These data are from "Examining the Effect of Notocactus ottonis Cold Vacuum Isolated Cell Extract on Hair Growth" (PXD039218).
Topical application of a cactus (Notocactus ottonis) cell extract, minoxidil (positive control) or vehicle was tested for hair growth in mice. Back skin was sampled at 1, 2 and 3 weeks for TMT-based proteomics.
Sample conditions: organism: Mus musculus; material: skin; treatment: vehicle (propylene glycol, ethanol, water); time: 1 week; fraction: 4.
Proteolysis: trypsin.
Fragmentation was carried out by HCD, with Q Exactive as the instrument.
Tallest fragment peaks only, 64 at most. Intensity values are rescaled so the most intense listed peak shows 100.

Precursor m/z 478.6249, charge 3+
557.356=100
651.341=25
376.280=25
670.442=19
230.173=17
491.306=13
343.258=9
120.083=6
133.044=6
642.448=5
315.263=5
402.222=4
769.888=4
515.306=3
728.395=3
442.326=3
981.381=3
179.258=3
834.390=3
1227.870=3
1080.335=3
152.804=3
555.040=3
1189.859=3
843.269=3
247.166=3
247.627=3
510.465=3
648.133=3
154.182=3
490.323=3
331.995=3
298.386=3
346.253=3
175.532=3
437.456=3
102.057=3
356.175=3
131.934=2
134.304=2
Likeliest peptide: [TMT6plex]-LVDIIC[Carbamidomethyl]DK[TMT6plex] (0.99)
Error: +11.4 ppm; Share of listed intensity explained: 72%; Bond coverage: 7 of 7; Precursor neutral mass: 1432.853 Da; Order not shown by the fragments: none
Peak annotations:
b3: 557.356
y3: 651.341
y1: 376.280
b4: 670.442
intact tag: 230.173
y2: 491.306
b1: 343.258
Imm-C(cam): 133.044
a4: 642.448
a1: 315.263
b2: 442.326